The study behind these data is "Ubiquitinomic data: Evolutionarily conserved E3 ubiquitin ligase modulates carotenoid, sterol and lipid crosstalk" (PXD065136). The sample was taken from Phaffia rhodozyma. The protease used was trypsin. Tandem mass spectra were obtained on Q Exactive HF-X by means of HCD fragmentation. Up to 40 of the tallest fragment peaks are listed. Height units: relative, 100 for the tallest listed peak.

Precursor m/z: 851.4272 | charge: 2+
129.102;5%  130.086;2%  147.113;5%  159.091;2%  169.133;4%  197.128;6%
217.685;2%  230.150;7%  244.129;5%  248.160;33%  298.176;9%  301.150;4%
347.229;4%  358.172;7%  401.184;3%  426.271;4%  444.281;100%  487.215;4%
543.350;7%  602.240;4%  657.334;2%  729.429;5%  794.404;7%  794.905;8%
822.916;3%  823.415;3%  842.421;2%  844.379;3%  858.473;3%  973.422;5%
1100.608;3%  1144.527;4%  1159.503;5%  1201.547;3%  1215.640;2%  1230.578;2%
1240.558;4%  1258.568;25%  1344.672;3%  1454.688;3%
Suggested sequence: no reliable match